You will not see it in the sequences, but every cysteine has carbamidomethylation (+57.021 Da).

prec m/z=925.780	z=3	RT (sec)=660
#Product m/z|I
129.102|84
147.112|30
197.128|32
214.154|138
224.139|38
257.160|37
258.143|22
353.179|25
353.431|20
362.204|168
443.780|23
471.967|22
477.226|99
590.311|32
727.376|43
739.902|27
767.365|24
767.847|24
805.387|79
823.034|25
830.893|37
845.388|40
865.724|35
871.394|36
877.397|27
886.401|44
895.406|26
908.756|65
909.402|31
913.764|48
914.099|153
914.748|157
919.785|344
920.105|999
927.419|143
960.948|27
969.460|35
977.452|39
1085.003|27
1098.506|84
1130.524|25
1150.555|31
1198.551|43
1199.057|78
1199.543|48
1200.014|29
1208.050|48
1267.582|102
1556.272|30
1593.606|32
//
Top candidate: QLESHRAPGPSTCQKENQHLDSQK, 90%
Mods: only the fixed ones
Monoisotopic mass: 2774.3154 Da
Protein: A-kinase anchor protein 4 (AKAP4, Q5JQC9)
Location: 600-623
Organism: Homo sapiens
Observed mass: 2774.318 Da
Residues whose order the peaks leave open: Q1-L2, E3-A7, P8-K15, S22-Q23
What each peak is: y1-H2O at 129.102; y1 at 147.112; a2 at 214.154; b2-H2O at 224.139; y2-H2O at 257.160; y2-NH3 at 258.143; b3-H2O at 353.179; y3 at 362.204; y4 at 477.226; y5 at 590.311; y6 at 727.376; b7-NH3 at 805.387; b15-NH3 2+ at 830.893; y22 3+ at 845.388; b16-NH3 2+ at 895.406; precursor-H2O 3+ at 919.785; precursor-NH3 3+ at 920.105; b17 2+ at 960.948; y8 at 969.460; y17 2+ at 977.452; b19-NH3 2+ at 1085.003; y9 at 1098.506; y20-H2O 2+ at 1150.555; b21-H2O 2+ at 1198.551; b21-NH3 2+ at 1199.057; y22 2+ at 1267.582

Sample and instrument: Sample organism: Homo sapiens. The peptides come from proteins digested with trypsin. Precursor fragmentation: HCD.